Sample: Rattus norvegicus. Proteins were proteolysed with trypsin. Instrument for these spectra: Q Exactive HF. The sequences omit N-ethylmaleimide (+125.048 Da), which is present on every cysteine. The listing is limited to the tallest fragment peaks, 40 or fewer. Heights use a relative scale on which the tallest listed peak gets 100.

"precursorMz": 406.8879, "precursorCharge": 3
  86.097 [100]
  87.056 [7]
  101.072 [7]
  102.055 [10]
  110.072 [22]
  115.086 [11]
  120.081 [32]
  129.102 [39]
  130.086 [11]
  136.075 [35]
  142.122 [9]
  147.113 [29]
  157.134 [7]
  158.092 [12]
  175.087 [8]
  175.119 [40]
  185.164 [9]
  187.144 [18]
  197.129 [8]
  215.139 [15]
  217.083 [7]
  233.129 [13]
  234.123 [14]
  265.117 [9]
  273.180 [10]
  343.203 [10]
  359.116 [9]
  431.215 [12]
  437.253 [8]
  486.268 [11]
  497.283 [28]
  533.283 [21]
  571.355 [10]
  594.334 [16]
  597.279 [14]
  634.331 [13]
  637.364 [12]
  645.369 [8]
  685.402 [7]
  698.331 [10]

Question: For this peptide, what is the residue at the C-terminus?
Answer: R (arginine).

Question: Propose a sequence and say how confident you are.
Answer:
1. SEITPPPPQPR (almost certain)

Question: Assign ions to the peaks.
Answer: 175.119 = y1 | 497.283 = y4 | 594.334 = y5 | 217.083 = b2 | 431.215 = b4 | 158.092 = y1-NH3 | 86.097 = immonium L/I | 101.072 = immonium Q | 102.055 = immonium E